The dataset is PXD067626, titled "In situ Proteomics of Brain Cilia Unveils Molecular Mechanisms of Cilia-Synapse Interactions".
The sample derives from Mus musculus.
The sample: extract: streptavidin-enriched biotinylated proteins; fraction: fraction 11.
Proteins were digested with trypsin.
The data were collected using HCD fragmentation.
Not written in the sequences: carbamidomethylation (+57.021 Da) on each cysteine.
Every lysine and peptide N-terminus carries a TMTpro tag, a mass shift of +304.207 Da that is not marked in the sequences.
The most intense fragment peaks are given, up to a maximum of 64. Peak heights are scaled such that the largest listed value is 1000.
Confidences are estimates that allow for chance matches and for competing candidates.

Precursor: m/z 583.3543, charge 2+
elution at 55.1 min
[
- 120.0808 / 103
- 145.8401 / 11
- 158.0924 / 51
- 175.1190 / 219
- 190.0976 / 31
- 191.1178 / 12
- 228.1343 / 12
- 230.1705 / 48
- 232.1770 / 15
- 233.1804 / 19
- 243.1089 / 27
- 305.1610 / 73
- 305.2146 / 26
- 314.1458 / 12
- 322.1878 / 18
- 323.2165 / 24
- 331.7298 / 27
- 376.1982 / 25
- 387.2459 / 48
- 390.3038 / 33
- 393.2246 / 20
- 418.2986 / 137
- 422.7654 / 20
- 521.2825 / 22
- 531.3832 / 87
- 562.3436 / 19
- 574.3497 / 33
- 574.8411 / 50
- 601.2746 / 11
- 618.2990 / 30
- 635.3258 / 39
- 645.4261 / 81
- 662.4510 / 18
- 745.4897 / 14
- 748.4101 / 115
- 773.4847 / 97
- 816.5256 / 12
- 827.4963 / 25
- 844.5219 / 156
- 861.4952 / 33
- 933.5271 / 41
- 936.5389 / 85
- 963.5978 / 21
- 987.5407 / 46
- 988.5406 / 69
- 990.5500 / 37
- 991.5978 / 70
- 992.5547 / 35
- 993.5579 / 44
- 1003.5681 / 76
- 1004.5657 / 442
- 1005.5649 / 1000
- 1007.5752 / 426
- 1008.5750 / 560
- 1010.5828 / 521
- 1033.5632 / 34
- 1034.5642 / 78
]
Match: LLNQAFR, 99%
Chemical formula: C47[13C]7H89N13[15N]2O13 | Share of listed intensity explained: 29% | Bond coverage: 6 of 6 | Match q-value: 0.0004 | Protein: Haloacid dehalogenase-like hydrolase domain-containing protein 2 (Hdhd2, Q3UGR5) | Location: 126-132 | Taxon: Mus musculus | Observed mass: 1164.694 Da
What each peak is: [(120.0808, "F immonium"), (158.0924, "y1-NH3"), (175.1190, "y1"), (305.1610, "y2-NH3"), (305.2146, "tag ion"), (314.1458, "internal NQA"), (322.1878, "y2"), (376.1982, "y3-NH3"), (390.3038, "a1"), (393.2246, "y3"), (418.2986, "b1"), (521.2825, "y4"), (531.3832, "b2"), (574.3497, "precursor-H2O++"), (574.8411, "precursor-NH3++"), (618.2990, "y5-NH3"), (635.3258, "y5"), (645.4261, "b3"), (745.4897, "a4"), (748.4101, "y6"), (773.4847, "b4"), (816.5256, "a5"), (827.4963, "b5-NH3"), (844.5219, "b5"), (963.5978, "a6"), (991.5978, "b6")]